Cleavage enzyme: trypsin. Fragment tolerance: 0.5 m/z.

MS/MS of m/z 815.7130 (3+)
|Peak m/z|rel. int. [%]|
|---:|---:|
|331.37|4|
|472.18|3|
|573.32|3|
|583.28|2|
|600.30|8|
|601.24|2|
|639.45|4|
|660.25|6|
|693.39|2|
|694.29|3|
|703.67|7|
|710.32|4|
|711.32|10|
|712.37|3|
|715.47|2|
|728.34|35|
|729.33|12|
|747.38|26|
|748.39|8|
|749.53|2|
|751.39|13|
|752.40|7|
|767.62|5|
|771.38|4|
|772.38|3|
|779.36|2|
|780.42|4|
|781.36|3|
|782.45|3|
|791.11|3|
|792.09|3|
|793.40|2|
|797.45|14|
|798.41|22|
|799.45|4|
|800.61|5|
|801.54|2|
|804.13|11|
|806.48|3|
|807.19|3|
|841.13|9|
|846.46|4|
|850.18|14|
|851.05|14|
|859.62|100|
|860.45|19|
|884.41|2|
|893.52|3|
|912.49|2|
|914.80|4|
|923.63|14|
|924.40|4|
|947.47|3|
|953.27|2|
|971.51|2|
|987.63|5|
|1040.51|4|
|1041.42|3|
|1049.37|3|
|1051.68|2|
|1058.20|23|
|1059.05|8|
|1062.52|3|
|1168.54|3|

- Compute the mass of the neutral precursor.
  (m/z − 1.00728) × 3 = 2444.117 Da.

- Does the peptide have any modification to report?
  No, none.

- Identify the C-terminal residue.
  That is lysine (K).

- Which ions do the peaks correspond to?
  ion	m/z
y16(2+)	859.62
b6	728.34
y7	747.38
b19(2+)	1058.20
b15(2+)	850.18
y17(2+)	923.63
a7	797.45
b6-NH3	711.32
b15-H2O(2+)	841.13
y7+i	748.39
b5	600.30
y6	660.25
y18(2+)	987.63
y8	846.46
b9	1040.51
b6-H2O	710.32
y12(2+)	639.45
b6-NH3+i	712.37
b10	1168.54
y9	947.47
b4	472.18
b9+i	1041.42
b16(2+)	893.52
y5	573.32
y10	1062.52
b8	912.49
b5-NH3	583.28
y19(2+)	1051.68
b5+i	601.24

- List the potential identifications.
  SQQQQQPSQQSQDTVSSNQPSK (99%)

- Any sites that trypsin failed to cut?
  None were missed.